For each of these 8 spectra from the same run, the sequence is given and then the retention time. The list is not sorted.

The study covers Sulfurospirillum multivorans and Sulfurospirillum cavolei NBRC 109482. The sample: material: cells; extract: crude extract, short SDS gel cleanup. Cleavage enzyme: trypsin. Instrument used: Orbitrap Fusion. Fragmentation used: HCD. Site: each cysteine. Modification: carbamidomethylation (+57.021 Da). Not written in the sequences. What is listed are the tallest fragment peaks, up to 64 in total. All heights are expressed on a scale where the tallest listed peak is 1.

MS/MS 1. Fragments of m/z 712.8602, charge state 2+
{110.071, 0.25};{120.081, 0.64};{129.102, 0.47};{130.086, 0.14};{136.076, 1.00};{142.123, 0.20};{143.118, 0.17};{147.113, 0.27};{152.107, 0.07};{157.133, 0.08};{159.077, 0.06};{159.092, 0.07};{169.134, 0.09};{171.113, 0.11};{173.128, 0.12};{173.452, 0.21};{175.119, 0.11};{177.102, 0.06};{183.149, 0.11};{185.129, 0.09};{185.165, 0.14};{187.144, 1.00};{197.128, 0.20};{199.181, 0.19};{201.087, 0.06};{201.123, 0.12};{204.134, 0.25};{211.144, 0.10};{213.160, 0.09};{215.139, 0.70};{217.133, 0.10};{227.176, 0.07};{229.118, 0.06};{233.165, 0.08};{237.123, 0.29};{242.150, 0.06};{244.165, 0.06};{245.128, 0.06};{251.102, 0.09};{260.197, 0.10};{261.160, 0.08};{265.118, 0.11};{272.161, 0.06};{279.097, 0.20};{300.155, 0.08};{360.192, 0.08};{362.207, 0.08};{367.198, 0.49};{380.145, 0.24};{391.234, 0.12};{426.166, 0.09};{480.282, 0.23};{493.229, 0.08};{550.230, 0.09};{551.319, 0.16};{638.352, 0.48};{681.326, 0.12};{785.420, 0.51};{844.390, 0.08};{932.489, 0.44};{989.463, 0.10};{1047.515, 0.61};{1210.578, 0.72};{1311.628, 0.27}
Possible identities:
- ITYDFFSALYGK (prob. 99%)
Fragment assignments: immonium F = 120.08, y(1)-H2O = 129.10, y(1)-NH3 = 130.09, immonium Y = 136.08, y(1) = 147.11, int(AL-CO) = 157.13, int(SA) = 159.08, int(AL) = 185.13, a(2) = 187.14, b(2)-H2O = 197.13, y(2) = 204.13, b(2) = 215.14, int(TY-CO) = 237.12, int(YD-CO) = 251.10, int(TY) = 265.12, int(SAL) = 272.16, int(YD) = 279.10, b(3)-H2O = 360.19, y(3) = 367.20, int(TYD) = 380.15, int(YDF) = 426.17, y(4) = 480.28, b(4) = 493.23, y(5) = 551.32, y(6) = 638.35, y(7) = 785.42, y(8) = 932.49, y(9) = 1047.52, y(10) = 1210.58, y(11) = 1311.63
Recorded at 77.7 min

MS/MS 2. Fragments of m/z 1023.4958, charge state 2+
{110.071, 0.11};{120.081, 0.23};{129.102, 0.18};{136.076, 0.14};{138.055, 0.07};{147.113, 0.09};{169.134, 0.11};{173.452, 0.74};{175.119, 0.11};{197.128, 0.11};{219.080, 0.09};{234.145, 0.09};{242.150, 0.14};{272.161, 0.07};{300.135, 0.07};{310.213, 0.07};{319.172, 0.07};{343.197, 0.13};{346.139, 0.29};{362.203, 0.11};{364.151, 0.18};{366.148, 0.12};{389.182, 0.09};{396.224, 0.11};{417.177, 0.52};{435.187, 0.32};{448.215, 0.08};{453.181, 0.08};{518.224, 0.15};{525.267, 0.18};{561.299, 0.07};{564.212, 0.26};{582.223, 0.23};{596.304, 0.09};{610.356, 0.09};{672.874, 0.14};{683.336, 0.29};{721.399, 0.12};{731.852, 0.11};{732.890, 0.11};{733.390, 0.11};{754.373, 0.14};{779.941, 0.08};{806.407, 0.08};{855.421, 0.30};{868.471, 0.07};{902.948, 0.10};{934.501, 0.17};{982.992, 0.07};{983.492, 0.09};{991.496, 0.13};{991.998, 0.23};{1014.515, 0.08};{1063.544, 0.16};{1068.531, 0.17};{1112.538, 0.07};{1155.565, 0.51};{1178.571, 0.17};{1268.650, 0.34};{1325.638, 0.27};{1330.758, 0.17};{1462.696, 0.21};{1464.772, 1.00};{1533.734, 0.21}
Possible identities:
- ESFAM(+15.99)PVISNVTASAYQSK (prob. 99%)
Fragment assignments: immonium F = 120.08, y(1)-H2O = 129.10, immonium Y = 136.08, y(1) = 147.11, int(PV-CO) = 169.13, int(PV) = 197.13, int(AM(+15.99)) = 219.08, y(2) = 234.15, int(VTA) = 272.16, int(PVI) = 310.21, b(3)-H2O = 346.14, y(3) = 362.20, b(3) = 364.15, int(FAM(+15.99)) = 366.15, b(4)-H2O = 417.18, b(4) = 435.19, int(SFAM(+15.99)) = 453.18, b(5)-CH4SO = 518.22, y(4) = 525.27, b(5)-H2O = 564.21, b(5) = 582.22, y(5) = 596.30, int(PVISNV) = 610.36, y(6) = 683.34, y(14)++ = 732.89, y(14)++ isotope = 733.39, y(7) = 754.37, y(15)++ = 806.41, y(8) = 855.42, precursor-CH4SO++ = 991.50, precursor-CH4SO++ isotope = 992.00, y(10) = 1068.53, y(11) = 1155.57, y(12) = 1268.65, y(14) = 1464.77
Recorded at 55.2 min

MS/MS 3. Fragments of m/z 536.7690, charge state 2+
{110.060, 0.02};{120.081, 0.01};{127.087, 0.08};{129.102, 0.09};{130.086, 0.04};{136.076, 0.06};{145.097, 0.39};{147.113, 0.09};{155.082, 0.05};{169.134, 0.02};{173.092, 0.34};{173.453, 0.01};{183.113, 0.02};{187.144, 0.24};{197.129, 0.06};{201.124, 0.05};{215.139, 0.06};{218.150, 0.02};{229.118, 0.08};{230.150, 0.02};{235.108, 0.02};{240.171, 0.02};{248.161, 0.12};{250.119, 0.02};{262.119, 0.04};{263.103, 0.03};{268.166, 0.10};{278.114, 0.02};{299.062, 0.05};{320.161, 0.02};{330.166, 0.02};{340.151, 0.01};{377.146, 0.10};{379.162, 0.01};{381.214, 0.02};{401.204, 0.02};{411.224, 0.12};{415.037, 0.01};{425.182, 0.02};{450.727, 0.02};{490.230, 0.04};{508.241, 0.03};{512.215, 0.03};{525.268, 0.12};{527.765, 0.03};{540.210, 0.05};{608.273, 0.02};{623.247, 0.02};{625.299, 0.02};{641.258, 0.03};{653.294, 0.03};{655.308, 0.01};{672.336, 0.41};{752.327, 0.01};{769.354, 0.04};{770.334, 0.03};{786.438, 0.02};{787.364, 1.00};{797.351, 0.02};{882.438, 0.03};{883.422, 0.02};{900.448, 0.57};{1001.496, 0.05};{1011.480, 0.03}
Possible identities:
- ATIDFNYTK (prob. 99%)
Fragment assignments: immonium F = 120.08, y(1)-H2O = 129.10, y(1)-NH3 = 130.09, immonium Y = 136.08, a(2) = 145.10, y(1) = 147.11, b(2)-H2O = 155.08, b(2) = 173.09, int(TI-CO) = 187.14, int(TI-H2O) = 197.13, int(ID-CO) = 201.12, int(TI) = 215.14, int(ID) = 229.12, y(2)-H2O = 230.15, int(DF-CO) = 235.11, y(2) = 248.16, int(NY-CO) = 250.12, int(FN) = 262.12, int(DF) = 263.10, b(3)-H2O = 268.17, int(NY) = 278.11, int(TID) = 330.17, int(DFN) = 377.15, int(NYT) = 379.16, b(4) = 401.20, y(3) = 411.22, int(FNY) = 425.18, y(7)++ = 450.73, int(IDFN) = 490.23, y(4)-NH3 = 508.24, y(4) = 525.27, precursor-H2O++ = 527.77, int(DFNY) = 540.21, y(5)-NH3 = 655.31, y(5) = 672.34, y(6)-H2O = 769.35, y(6)-NH3 = 770.33, y(6) = 787.36, y(7)-H2O = 882.44, y(7)-NH3 = 883.42, y(7) = 900.45, y(8) = 1001.50
Recorded at 39.6 min

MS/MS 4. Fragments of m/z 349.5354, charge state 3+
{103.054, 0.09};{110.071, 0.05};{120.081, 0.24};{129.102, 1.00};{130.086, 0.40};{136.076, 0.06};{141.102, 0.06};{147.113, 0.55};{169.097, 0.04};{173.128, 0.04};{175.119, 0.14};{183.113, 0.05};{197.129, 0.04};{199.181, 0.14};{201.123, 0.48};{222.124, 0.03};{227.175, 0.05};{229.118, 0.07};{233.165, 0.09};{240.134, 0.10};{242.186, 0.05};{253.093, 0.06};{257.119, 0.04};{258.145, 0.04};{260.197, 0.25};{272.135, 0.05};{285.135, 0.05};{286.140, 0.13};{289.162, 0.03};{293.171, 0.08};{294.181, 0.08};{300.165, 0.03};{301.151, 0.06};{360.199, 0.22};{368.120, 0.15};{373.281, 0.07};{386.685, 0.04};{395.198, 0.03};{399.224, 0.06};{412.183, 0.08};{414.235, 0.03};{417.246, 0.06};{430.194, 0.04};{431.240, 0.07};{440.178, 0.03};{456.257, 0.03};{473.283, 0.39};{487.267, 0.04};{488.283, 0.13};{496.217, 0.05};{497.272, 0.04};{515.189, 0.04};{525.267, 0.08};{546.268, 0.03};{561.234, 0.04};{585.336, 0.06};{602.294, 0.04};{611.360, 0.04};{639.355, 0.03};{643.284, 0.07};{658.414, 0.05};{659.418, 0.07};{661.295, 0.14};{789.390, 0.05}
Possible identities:
- MEKGDIIIK (prob. 99%)
Fragment assignments: y(1)-H2O = 129.10, y(1)-NH3 = 130.09, y(1) = 147.11, y(2)-H2O = 242.19, y(2) = 260.20, y(3) = 373.28, b(5) = 561.23, y(6) = 658.41
Recorded at 25.7 min

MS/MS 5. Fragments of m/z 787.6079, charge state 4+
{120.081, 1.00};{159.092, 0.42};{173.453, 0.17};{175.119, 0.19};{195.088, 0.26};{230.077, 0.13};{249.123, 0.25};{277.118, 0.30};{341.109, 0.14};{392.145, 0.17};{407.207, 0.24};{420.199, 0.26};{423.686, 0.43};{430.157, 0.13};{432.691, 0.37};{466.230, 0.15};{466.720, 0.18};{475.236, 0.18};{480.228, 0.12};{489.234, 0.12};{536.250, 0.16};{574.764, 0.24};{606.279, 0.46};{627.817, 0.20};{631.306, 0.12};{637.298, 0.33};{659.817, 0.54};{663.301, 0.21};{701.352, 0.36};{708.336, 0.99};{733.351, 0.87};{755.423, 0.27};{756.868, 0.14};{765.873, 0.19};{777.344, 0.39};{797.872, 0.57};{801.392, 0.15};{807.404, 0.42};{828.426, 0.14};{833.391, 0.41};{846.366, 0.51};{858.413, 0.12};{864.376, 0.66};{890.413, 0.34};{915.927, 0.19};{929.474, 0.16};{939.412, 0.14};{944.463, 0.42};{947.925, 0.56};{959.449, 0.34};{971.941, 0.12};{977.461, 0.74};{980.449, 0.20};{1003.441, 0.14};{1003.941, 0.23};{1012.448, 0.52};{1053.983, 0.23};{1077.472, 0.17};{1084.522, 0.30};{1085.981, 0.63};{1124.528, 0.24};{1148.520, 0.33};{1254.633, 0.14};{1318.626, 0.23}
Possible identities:
- GHGPAWGNSLFEDNAEFGLGM(+15.99)HVATETMR (prob. 99%)
Fragment assignments: immonium F = 120.08, immonium W = 159.09, y(1) = 175.12, b(2) = 195.09, int(DN) = 230.08, int(FE-CO) = 249.12, int(FE) = 277.12, int(FED) = 392.15, y(3) = 407.21, b(5) = 420.20, b(9)-H2O++ = 423.69, int(EDNA) = 430.16, b(9)++ = 432.69, b(10)-H2O++ = 480.23, b(10)++ = 489.23, y(4) = 536.25, y(10)++ = 574.76, b(6) = 606.28, y(12)-CH4SO++ = 627.82, y(11)++ = 631.31, y(5) = 637.30, y(12)++ = 659.82, b(7) = 663.30, y(13)-CH4SO++ = 701.35, y(6) = 708.34, y(13)++ = 733.35, y(14)-CH4SO++ = 765.87, b(8) = 777.34, y(14)++ = 797.87, y(15)-CH4SO++ = 801.39, y(7) = 807.40, y(15)++ = 833.39, b(9)-H2O = 846.37, y(16)-CH4SO++ = 858.41, b(9) = 864.38, y(16)++ = 890.41, y(17)-CH4SO++ = 915.93, y(17)-NH3++ = 939.41, y(8) = 944.46, y(17)++ = 947.93, b(10)-H2O = 959.45, b(10) = 977.46, y(18)-CH4SO++ = 980.45, y(18)-H2O++ = 1003.44, y(18)-NH3++ = 1003.94, y(18)++ = 1012.45, y(19)-CH4SO++ = 1053.98, y(19)-NH3++ = 1077.47, y(10)-CH4SO = 1084.52, y(19)++ = 1085.98, b(11) = 1124.53, y(10) = 1148.52, y(12)-CH4SO = 1254.63, y(12) = 1318.63
Recorded at 69.9 min

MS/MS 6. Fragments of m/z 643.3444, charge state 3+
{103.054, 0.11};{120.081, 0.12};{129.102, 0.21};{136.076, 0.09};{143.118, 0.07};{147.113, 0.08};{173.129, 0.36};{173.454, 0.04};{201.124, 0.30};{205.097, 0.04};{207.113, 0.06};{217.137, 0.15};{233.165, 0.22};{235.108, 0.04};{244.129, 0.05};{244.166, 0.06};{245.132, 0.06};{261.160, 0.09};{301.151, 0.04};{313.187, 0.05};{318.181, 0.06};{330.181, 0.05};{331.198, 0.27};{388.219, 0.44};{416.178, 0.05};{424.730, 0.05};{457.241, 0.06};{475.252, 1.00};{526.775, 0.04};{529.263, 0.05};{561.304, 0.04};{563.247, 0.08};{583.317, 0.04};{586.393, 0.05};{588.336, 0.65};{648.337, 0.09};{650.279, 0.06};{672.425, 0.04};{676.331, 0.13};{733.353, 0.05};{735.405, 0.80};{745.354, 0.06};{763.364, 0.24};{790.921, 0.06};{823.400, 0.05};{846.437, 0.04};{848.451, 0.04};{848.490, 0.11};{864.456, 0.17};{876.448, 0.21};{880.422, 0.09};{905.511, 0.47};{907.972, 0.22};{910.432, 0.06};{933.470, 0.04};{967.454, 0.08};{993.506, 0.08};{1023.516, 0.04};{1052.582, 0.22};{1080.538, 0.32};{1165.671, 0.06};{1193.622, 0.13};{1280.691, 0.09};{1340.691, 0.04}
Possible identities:
- ISFGDKDIFGLFISGPSK (prob. 99%)
Fragment assignments: immonium F = 120.08, y(1)-H2O = 129.10, y(1) = 147.11, a(2) = 173.13, b(2) = 201.12, int(FG) = 205.10, int(SF-CO) = 207.11, int(IF-CO) = 233.17, int(SF) = 235.11, int(DK) = 244.13, int(IF) = 261.16, int(GDK) = 301.15, y(3)-H2O = 313.19, int(IFG) = 318.18, b(3)-H2O = 330.18, y(3) = 331.20, y(4) = 388.22, int(GDKD) = 416.18, y(5)-H2O = 457.24, y(5) = 475.25, y(6) = 588.34, b(6) = 648.34, y(7) = 735.41, b(7)-H2O = 745.35, b(7) = 763.36, y(15)++ = 790.92, a(8) = 848.45, y(8) = 848.49, y(16)++ = 864.46, b(8) = 876.45, y(9) = 905.51, y(17)++ = 907.97, b(9) = 1023.52, y(10) = 1052.58, b(10) = 1080.54, y(11) = 1165.67, b(11) = 1193.62, y(12) = 1280.69, b(12) = 1340.69
Recorded at 79.6 min

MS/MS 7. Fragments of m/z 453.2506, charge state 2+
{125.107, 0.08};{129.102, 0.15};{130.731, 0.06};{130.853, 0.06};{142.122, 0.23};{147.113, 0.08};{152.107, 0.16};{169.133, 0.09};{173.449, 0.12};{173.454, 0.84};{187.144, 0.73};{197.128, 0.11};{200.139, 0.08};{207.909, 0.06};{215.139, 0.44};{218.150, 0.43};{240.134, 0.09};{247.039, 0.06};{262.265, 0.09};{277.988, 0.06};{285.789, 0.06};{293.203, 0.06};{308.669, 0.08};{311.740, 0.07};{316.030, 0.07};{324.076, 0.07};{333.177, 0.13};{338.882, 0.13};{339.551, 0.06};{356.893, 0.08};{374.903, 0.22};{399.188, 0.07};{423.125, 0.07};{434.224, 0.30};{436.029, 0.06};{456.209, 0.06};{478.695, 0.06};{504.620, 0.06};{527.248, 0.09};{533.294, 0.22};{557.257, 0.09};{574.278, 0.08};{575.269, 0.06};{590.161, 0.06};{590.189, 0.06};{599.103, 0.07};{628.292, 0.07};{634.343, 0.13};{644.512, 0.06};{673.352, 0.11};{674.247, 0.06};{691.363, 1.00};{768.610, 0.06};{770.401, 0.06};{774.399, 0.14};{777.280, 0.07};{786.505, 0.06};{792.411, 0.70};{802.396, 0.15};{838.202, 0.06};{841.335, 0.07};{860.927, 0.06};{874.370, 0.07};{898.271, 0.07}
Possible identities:
- LTGTVTDAK (prob. 99%)
Fragment assignments: y(1)-H2O = 129.10, y(1) = 147.11, a(2) = 187.14, b(2)-H2O = 197.13, y(2)-H2O = 200.14, b(2) = 215.14, y(2) = 218.15, y(6)-H2O++ = 308.67, y(3) = 333.18, y(4) = 434.22, y(5) = 533.29, y(6) = 634.34, y(7)-H2O = 673.35, y(7) = 691.36, y(8)-H2O = 774.40, y(8) = 792.41
Recorded at 17.7 min

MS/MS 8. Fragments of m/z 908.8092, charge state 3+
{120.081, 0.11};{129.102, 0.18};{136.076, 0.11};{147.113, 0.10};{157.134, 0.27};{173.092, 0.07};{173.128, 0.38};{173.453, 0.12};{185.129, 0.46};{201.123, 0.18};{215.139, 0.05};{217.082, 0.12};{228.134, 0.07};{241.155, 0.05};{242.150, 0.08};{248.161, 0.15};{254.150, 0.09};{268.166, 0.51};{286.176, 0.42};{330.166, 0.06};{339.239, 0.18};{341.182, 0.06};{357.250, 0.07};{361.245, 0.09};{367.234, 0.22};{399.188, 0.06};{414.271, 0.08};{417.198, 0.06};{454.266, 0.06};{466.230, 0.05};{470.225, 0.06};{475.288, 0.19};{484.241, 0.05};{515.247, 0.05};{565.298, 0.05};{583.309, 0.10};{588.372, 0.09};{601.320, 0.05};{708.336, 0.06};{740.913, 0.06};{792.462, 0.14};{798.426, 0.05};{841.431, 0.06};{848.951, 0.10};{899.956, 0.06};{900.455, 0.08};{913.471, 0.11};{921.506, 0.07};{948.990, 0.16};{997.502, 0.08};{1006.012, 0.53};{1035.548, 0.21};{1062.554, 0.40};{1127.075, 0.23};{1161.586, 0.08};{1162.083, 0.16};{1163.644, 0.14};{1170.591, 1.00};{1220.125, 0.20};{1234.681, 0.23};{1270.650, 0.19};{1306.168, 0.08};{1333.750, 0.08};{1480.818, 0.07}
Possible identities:
- IATVSEINAETDFVAKNEGFINLTK (prob. 99%)
Fragment assignments: immonium F = 120.08, y(1)-H2O = 129.10, y(1) = 147.11, a(2) = 157.13, int(AT) = 173.09, int(TV-CO) = 173.13, b(2) = 185.13, int(TV) = 201.12, int(LT) = 215.14, int(SE) = 217.08, int(IN) = 228.13, y(2) = 248.16, b(3)-H2O = 268.17, b(3) = 286.18, int(SEI) = 330.17, y(3) = 361.25, b(4)-H2O = 367.23, int(TVSE) = 417.20, b(5)-H2O = 454.27, y(4) = 475.29, b(6)-H2O = 583.31, y(5) = 588.37, b(6) = 601.32, y(13)++ = 740.91, y(7) = 792.46, y(14)++ = 798.43, y(15)++ = 848.95, y(16)++ = 913.47, y(8) = 921.51, y(17)++ = 948.99, y(18)-NH3++ = 997.50, y(18)++ = 1006.01, y(9) = 1035.55, y(19)++ = 1062.55, y(20)++ = 1127.08, y(21)-H2O++ = 1161.59, y(21)-NH3++ = 1162.08, y(10) = 1163.64, y(21)++ = 1170.59, y(22)++ = 1220.13, y(11) = 1234.68, y(23)++ = 1270.65, y(24)++ = 1306.17, y(12) = 1333.75, y(13) = 1480.82
Recorded at 70.7 min